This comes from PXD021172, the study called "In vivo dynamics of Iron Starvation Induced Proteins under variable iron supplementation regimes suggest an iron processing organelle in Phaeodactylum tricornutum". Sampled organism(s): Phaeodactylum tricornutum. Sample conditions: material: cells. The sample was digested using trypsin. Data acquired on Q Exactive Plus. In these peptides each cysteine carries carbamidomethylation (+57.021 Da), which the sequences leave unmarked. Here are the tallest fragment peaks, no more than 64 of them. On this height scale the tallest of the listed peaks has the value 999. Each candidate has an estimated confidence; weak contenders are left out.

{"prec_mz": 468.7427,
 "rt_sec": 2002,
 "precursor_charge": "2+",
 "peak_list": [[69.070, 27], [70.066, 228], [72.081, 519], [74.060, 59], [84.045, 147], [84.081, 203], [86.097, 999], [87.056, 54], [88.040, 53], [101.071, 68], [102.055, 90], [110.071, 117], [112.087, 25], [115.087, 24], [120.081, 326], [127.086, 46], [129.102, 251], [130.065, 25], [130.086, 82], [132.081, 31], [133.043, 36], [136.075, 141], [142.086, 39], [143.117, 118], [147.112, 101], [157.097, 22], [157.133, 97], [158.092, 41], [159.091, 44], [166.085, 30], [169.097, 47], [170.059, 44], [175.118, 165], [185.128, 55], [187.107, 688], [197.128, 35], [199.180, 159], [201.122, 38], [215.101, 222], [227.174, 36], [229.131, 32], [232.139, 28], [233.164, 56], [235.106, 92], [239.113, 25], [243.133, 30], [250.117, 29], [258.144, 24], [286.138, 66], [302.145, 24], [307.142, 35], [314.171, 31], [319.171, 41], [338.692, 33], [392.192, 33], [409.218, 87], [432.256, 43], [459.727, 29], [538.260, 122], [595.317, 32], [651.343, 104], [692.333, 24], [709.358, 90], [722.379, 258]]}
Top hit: DVALEYAR
Reliability: 0.99
Close rivals: none
PTMs: none
Precursor error: -0.4 ppm
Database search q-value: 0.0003
Ion assignments: 86.097 imm L/I, 187.107 a2, 72.081 imm V, 722.379 y6, 215.101 b2, 175.118 y1, 84.045 imm E-H2O, 136.075 imm Y, 538.260 y4, 651.343 y5, 157.133 internal AL-CO, 235.106 internal YA, 102.055 imm E, 409.218 y3, 286.138 b3, 185.128 internal AL, 88.040 a1, 158.092 y1-NH3, 392.192 y3-NH3, 229.131 y2-NH3, 314.171 internal ALE, 243.133 internal LE, 112.087 imm R-NH3, 258.144 a3